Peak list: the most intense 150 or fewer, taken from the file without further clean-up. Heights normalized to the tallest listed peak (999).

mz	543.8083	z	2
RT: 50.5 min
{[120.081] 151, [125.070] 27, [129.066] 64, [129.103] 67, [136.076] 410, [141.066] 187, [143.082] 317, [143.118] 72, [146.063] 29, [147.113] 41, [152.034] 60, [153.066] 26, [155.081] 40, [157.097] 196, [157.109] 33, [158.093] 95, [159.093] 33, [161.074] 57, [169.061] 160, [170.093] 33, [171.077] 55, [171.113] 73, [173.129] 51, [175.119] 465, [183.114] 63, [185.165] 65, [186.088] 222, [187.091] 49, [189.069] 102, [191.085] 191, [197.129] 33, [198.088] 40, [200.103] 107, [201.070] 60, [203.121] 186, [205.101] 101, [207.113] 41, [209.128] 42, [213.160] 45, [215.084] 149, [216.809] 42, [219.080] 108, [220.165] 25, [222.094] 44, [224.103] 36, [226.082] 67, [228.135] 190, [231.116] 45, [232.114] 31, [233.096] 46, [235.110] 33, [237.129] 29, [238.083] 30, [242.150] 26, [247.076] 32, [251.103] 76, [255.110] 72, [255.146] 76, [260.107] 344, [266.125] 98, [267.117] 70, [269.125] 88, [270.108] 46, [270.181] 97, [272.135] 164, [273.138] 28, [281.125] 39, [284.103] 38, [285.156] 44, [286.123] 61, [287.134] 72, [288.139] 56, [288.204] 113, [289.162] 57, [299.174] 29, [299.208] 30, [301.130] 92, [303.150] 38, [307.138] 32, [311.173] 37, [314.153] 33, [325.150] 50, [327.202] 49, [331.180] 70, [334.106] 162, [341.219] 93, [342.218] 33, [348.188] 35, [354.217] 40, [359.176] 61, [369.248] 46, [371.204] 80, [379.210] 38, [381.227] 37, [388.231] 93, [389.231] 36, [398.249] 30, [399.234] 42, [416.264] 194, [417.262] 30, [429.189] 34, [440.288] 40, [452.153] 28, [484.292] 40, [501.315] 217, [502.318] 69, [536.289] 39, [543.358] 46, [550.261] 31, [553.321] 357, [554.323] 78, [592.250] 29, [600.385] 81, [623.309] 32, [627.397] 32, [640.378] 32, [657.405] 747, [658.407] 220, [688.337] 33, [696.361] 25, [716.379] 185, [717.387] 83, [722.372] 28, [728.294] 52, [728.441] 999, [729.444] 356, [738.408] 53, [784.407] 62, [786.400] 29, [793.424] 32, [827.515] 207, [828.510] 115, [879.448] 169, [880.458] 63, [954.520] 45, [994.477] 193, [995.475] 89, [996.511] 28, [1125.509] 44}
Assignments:
- b(2), 129.066
- y(1)-H2O, 157.109
- y(1)-NH3, 158.093
- y(1), 175.119
- int. VAG, 228.135
- a(3), 232.114
- b(3), 260.107
- int. GVI, 270.181
- y(2)-NH3, 272.135
- y(2)-NH3 isotope, 273.138
- int. GMV, 288.139
- y(2), 289.162
- int. IVN, 327.202
- a(4), 331.180
- int. AGVI, 341.219
- b(4), 359.176
- int. GVIV, 369.248
- y(3)-NH3, 371.204
- y(3), 388.231
- y(3) isotope, 389.231
- y(4)-NH3, 484.292
- y(4), 501.315
- y(4) isotope, 502.318
- y(5), 600.385
- y(6)-NH3, 640.378
- y(6), 657.405
- y(6) isotope, 658.407
- y(7), 728.441
- y(7) isotope, 729.444
- y(8), 827.515
Ranked matches:
#1 AGMVAGVIVNR, probability 0.99
Modifications: none
Theoretical neutral mass: 1085.6015 Da
Precursor mass error: +0.5 ppm
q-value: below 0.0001
Protein match: Uridine phosphorylase (udp, B4EWC5)
Protein's organism: Proteus mirabilis
Measured neutral mass: 1085.602 Da
Order taken from the database: A1-G2
Likely interfering peptide: ANTMSMDYYHQIR, charge 3, m/z 543.91; its peaks: b(2) 186.088, b(3) 287.134, y(2) 288.204, y(3) 416.264, y(4) 553.321, y(6) 879.448, y(7) 994.477, y(8) 1125.509

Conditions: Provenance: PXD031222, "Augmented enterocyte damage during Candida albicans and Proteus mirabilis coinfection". The study's record names Candida albicans and Proteus mirabilis HI4320. Experimental condition: strain: HI4320; medium: KBM cell culture medium; treatment: none (unconditioned medium); time: 5 h. The digestion used trypsin. Source instrument: Q Exactive HF.